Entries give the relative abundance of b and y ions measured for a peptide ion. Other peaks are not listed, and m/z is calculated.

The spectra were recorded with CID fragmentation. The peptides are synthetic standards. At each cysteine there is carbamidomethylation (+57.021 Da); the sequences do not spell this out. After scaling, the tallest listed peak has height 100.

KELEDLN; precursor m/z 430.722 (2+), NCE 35
133.061	22	y1
246.145	6	y2
258.145	3	b2
308.153	1	b5^2
361.172	11	y3
364.695	5	b6^2
371.229	16	b3
490.214	10	y4
500.271	18	b4
603.298	6	y5
615.298	13	b5
728.383	100	b6
732.341	1	y6

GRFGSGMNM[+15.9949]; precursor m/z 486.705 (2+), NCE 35
166.053	34	y1
209.614	1	b4^2
214.130	14	b2
253.130	1	b5^2
280.096	54	y2
347.160	2	b7^2
361.198	7	b3
404.182	10	b8^2
411.137	9	y3
418.220	13	b4
458.194	2	y8^2
468.158	17	y4
505.252	21	b5
555.190	6	y5
562.273	12	b6
612.212	6	y6
693.314	100	b7
759.280	27	y7
807.357	76	b8

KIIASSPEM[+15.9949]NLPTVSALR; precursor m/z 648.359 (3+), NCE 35
175.119	1	y1
223.640	1	y4^2
242.186	1	b2
273.174	1	y5^2
288.203	1	y2
300.689	1	b6^2
323.698	1	y6^2
355.270	2	b3
359.240	1	y3
372.224	20	y7^2
413.737	1	b8^2
426.307	4	b4
428.766	2	y8^2
446.272	6	y4
485.788	1	y9^2
487.255	2	b9^2
513.340	9	b5
544.276	14	b10^2
545.341	5	y5
559.305	1	y10^2
600.372	65	b6
600.818	65	b11^2
623.827	1	y11^2
672.353	4	y12^2
697.424	1	b7
699.869	2	b13^2
715.869	6	y13^2
743.441	100	y7
749.403	3	b14^2
759.385	3	y14^2
792.919	2	b15^2
794.904	3	y15^2
826.467	2	b8
828.437	1	b16^2
851.446	1	y16^2
856.525	1	y8
884.979	1	b17^2
907.988	1	y17^2
970.568	2	y9
973.502	1	b9
1087.545	3	b10
1117.603	1	y10
1200.629	8	b11
1343.699	1	y12

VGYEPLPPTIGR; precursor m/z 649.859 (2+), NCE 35
232.140	2	y2
320.160	15	b3
320.692	15	y6^2
345.224	1	y3
377.235	1	y7^2
425.761	10	y8^2
446.272	1	y4
449.203	34	b4
490.282	3	y9^2
543.325	5	y5
546.256	2	b5
571.814	2	y10^2
600.325	4	y11^2
640.378	59	y6
659.340	16	b6
753.462	3	y7
756.393	2	b7
850.515	100	y8
853.445	1	b8
954.493	1	b9
979.557	5	y9
1067.577	2	b10
1124.599	1	b11
1142.620	1	y10
1199.642	1	y11

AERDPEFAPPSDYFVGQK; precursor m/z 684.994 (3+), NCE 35
201.087	1	b2
275.171	1	y2
285.138	1	b5^2
332.193	1	y3
349.659	1	b6^2
357.188	1	b3
371.200	1	y6^2
423.193	1	b7^2
431.261	1	y4
458.712	8	b8^2
472.215	1	b4
472.230	1	y8^2
507.238	6	b9^2
520.756	1	y9^2
555.764	1	b10^2
569.268	100	b5
569.282	100	y10^2
578.330	1	y5
599.280	1	b11^2
604.801	5	y11^2
656.794	1	b12^2
678.335	1	y12^2
698.310	1	b6
738.326	1	b13^2
741.393	1	y6
791.383	1	y14^2
811.860	1	b14^2
845.379	3	b7
848.896	1	y15^2
856.420	1	y7
861.394	2	b15^2
889.905	1	b16^2
916.416	34	b8
926.947	1	y16^2
943.452	1	y8
991.468	1	y17^2
1013.469	1	b9
1040.505	5	y9
1110.521	1	b10
1137.557	8	y10
1197.553	1	b11
1208.595	1	y11
1312.580	1	b12
1355.663	1	y12
1475.644	1	b13
1484.706	1	y13

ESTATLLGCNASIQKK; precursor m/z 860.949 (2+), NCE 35
275.208	3	y2
318.130	1	b3
389.167	1	b4
403.266	6	y3
490.214	1	b5
503.261	1	y9^2
516.350	6	y4
559.803	2	y10^2
603.298	15	b6
603.382	15	y5
616.345	4	y11^2
666.869	11	y12^2
674.420	6	y6
702.387	10	y13^2
716.383	7	b7
752.911	17	y14^2
773.404	3	b8
787.896	3	b15^2
788.462	9	y7
796.427	11	y15^2
933.435	1	b9
948.493	15	y8
1005.515	100	y9
1047.478	1	b10
1118.515	57	b11
1118.599	57	y10
1205.547	2	b12
1231.683	18	y11
1318.631	1	b13
1332.730	9	y12
1403.767	3	y13
1446.689	3	b14
1504.815	1	y14
1574.784	2	b15
1591.847	1	y15

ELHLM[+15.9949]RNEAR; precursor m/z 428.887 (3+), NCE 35
175.119	5	y1
243.134	7	b2
245.124	1	y4^2
246.156	39	y2
247.142	5	b4^2
323.175	10	y5^2
375.199	4	y3
380.193	12	b3
396.693	51	y6^2
453.235	58	y7^2
489.242	10	y4
493.277	3	b4
520.253	23	b8^2
521.764	100	y8^2
578.306	7	y9^2
640.312	2	b5
645.343	1	y5
796.413	1	b6
1039.499	1	b8